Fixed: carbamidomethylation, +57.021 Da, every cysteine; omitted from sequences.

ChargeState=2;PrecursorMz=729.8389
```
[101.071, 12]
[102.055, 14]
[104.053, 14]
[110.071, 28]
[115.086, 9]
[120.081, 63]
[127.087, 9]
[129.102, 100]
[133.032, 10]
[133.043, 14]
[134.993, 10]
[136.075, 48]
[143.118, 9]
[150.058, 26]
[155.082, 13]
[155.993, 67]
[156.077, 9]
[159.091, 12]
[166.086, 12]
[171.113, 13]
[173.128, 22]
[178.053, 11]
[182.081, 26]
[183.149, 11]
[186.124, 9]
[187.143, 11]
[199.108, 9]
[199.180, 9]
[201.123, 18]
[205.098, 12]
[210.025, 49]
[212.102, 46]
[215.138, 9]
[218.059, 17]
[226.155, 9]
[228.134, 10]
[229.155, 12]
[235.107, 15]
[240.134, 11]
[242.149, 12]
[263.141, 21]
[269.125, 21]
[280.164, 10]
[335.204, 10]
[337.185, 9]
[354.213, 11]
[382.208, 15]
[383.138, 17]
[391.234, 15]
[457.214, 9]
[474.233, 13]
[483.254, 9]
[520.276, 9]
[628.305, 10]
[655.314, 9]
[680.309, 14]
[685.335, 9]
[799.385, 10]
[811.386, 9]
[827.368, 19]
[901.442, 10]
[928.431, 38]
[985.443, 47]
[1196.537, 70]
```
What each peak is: 102.055 = Imm-E, 104.053 = Imm-M, 120.081 = Imm-F, 133.043 = Imm-C(cam), 136.075 = Imm-Y, 150.058 = y1, 263.141 = y2, 269.125 = internal GPN, 382.208 = internal GPNI, 391.234 = b3, 457.214 = y4-NH3, 474.233 = y4, 520.276 = b4, 655.314 = b11 2+, 680.309 = b5, 827.368 = b6, 928.431 = b7, 985.443 = b8, 1196.537 = b10
Top hit: KYVECFTGPNIM (high)
Mods: only the fixed ones
Molecular formula: C65H99N15O19S2
Monoisotopic mass: 1457.6683 Da
Explained intensity: 39%
Bond coverage: 8 of 11
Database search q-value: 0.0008
Protein match: Phytanoyl-CoA dioxygenase, peroxisomal (PHYH, O14832)
Residues: 141-152
Neutral mass: 1457.663 Da
Residues the ladder does not order: K1-V3, P9-N10

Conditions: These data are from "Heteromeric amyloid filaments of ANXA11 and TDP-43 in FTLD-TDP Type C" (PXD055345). The origin of the sample is Homo sapiens. The sample: material: prefrontal cortex, sarkosyl-insoluble filament extract; clinical group: FTLD-TDP type C; extract: sarkosyl-insoluble, chymotrypsin digest; fraction: 4. The proteins were cleaved with chymotrypsin. Recorded with HCD fragmentation (instrument: Q Exactive Plus).